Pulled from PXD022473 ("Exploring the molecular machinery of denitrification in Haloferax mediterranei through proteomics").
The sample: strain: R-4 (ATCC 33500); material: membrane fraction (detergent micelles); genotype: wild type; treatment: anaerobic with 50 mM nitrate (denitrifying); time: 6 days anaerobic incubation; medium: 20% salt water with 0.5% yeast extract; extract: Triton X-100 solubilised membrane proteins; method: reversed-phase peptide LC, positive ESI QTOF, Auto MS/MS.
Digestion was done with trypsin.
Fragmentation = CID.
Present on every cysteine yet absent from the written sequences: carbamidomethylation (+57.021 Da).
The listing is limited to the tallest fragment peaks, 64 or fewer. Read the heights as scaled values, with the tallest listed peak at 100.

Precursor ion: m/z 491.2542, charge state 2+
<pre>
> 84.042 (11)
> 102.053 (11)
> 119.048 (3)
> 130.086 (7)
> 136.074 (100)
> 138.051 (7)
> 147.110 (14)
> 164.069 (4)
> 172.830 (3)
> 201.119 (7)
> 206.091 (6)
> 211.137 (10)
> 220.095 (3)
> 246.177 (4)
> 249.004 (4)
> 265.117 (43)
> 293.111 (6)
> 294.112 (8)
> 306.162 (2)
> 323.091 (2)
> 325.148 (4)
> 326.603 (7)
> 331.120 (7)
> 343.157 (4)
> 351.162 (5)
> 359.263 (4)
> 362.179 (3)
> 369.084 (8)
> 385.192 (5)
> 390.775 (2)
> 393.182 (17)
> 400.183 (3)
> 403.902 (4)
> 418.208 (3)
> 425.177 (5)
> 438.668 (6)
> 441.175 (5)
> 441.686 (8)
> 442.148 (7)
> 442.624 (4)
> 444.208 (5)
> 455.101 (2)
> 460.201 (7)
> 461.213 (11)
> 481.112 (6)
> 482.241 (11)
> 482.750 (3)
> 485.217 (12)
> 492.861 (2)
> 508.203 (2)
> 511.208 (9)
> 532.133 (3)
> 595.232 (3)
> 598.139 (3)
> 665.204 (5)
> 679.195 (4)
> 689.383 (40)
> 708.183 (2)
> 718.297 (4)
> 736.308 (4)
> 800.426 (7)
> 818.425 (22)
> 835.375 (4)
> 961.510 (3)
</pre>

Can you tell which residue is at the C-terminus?
Lysine [K].

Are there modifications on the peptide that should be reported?
None to report.

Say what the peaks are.
- 147.110: y1
- 246.177: y2
- 359.263: y3
- 689.383: y6
- 818.425: y7
- 293.111: b2
- 508.203: b4
- 736.308: b6
- 835.375: b7
- 130.086: y1-NH3
- 800.426: y7-H2O
- 718.297: b6-H2O
- 265.117: a2
- 482.241: precursor-H2O²⁺
- 331.120: int. TND
- 343.157: int. NDL
- 444.208: int. TNDL
- 102.053: imm. E
- 136.074: imm. Y

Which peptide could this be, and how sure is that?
{"YETNDLVK": 0.90}